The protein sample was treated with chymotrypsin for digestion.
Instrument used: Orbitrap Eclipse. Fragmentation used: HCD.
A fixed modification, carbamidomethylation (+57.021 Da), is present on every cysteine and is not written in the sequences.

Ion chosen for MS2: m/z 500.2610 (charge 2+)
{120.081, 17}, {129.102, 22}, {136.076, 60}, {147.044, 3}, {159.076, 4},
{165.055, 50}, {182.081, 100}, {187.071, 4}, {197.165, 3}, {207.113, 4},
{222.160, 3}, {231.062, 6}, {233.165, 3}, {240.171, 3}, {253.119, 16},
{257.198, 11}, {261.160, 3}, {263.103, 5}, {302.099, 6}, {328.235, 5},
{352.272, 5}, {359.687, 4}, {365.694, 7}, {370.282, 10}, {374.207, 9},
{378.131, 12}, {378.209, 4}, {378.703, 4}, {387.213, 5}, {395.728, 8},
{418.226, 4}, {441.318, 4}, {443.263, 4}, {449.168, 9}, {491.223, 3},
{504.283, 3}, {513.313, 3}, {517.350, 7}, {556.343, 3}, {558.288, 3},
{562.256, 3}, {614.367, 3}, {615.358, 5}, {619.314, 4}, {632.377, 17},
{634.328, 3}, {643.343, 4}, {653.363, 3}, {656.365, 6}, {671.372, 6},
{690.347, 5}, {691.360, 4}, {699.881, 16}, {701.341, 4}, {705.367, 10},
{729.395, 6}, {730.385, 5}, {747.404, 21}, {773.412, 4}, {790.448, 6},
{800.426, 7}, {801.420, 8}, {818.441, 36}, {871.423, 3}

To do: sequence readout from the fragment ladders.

In neutral form, the 2+ precursor at m/z 500.2610 has a mass of 998.507 Da.

y-ion ladder, read starting at the C-terminus, from H2O plus a proton (19.018):
y1 182.081: +163.063 = Y
y2 253.119: +71.038 = A
y 871.423: +618.304 = an open gap
Remaining mass between the last y ion and MH+: 128.09 = K

b ions: N-terminus first, starting mass one proton (1.007):
b2 257.198: +256.191 = a gap consistent with K + K
b3 370.282: +113.084 = L/I
b4 517.350: +147.068 = F
b5 632.377: +115.027 = D
b6 747.404: +115.027 = D
b7 818.441: +71.037 = A
Taking water and the last b ion from MH+ leaves 163.06 = Y

The complement of y 871.423 lies 128.10 from b 257.198: K

The peptide KKIFDDAY is the match, with a theoretical mass of 998.507 Da. These steps cannot tell L from I.

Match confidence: 99%
Peak annotations:
m/z 120.08: immonium F
m/z 136.08: immonium Y
m/z 159.08: internal DA-CO
m/z 182.08: y1
m/z 187.07: internal DA
m/z 231.06: internal DD
m/z 233.17: internal IF-CO
m/z 240.17: b2-NH3
m/z 253.12: y2
m/z 257.20: b2
m/z 261.16: internal IF
m/z 263.10: internal FD
m/z 302.10: internal DDA
m/z 352.27: b3-H2O
m/z 365.69: b6-NH3++
m/z 370.28: b3
m/z 374.21: b6++
m/z 378.13: internal FDD
m/z 449.17: internal FDDA
m/z 504.28: internal KIFD
m/z 517.35: b4
m/z 614.37: b5-H2O
m/z 632.38: b5
m/z 729.40: b6-H2O
m/z 730.39: b6-NH3
m/z 747.40: b6
m/z 790.45: a7
m/z 800.43: b7-H2O
m/z 801.42: b7-NH3
m/z 818.44: b7
m/z 871.42: y7